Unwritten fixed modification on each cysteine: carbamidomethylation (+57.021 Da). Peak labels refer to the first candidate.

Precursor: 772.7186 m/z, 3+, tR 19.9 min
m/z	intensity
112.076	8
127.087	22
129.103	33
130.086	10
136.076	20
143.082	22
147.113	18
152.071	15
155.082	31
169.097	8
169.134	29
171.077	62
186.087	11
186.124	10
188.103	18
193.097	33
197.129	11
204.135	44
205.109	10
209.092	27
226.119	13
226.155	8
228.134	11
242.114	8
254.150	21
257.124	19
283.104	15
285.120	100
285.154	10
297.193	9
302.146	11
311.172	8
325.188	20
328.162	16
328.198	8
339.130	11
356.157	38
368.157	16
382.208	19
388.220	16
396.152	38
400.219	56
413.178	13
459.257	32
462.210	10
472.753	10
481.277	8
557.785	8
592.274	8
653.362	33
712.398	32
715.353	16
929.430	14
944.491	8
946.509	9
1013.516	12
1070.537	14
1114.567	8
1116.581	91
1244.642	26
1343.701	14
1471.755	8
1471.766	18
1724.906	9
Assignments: y1 +K at 147.113, y2 +G at 204.135, y5 +GPT at 459.257, y8 +GPV at 712.398, y10 +PH at 946.509, y12 +P[Oxidation]G at 1116.581, y14 +GA at 1244.642, y15 +V at 1343.701, y17 +GA at 1471.766, y1-H2O at 129.103, y1-NH3 at 130.086, y2-H2O at 186.124, a2 at 193.097, internal VGA at 228.134, internal AGP[Oxidation] at 242.114, internal GPV at 254.150, internal P[Oxidation]GN at 285.120, internal GAVG at 285.154, internal GPVG at 311.172, internal P[Oxidation]GNA at 356.157, internal P[Oxidation]GNAG at 413.178, internal P[Oxidation]GPHG at 462.210, immonium Y at 136.076
ID: GYP[Oxidation]GNAGP[Oxidation]VGAVGAP[Oxidation]GPHGPVGPTGK [speculative, 35%]

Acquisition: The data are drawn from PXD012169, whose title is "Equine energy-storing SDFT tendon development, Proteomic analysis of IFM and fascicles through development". Taxonomy: Equus caballus. The sample: material: superficial digital flexor tendon fascicles; time: foetus (6-9 months gestation). Protease: trypsin. Analysis was carried out on Q Exactive.